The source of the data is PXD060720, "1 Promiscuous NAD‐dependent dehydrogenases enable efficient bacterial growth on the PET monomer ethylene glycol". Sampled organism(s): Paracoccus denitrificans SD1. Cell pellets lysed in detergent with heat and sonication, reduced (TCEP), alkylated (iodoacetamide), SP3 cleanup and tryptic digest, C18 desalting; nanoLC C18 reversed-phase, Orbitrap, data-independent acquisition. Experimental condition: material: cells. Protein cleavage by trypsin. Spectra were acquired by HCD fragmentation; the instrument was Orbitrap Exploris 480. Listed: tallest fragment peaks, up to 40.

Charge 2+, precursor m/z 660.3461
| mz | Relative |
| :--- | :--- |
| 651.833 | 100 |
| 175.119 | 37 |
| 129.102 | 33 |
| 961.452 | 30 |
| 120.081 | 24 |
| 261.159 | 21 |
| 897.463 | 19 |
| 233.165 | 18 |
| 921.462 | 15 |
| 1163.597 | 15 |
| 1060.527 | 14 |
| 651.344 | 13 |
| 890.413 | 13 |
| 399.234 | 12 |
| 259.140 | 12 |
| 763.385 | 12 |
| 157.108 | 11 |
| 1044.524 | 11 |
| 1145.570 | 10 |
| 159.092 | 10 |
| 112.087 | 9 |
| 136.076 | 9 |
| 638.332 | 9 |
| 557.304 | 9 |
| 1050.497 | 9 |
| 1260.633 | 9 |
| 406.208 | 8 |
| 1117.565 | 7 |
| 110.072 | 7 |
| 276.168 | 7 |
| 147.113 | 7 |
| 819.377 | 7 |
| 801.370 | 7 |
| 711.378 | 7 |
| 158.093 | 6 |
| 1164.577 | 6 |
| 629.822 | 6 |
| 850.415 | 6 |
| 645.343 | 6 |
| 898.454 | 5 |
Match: RLEASPGWFTR
ID confidence: 0.99
Modified residues: none
Chemical formula: C60H90N18O16
Monoisotopic mass: 1318.6782 Da
Explained intensity: 63%
Backbone bonds with an ion: 9 of 10
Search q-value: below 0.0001
Observed mass: 1318.678 Da
Ions assigned: imm(R-17) = 112.087, imm(F) = 120.081, y(1)-18 = 157.108, y(1)-17 = 158.093, imm(W) = 159.092, y(1) = 175.119, y(2)-17 = 259.140, y(2) = 276.168, b(3) = 399.234, y(3)-17 = 406.208, b(5) = 557.304, p-18(2+) = 651.344, p-17(2+) = 651.833, b(7) = 711.378, y(6) = 763.385, y(7) = 850.415, b(8) = 897.463, y(8) = 921.462, b(9) = 1044.524, y(9) = 1050.497, b(10) = 1145.570, y(10) = 1163.597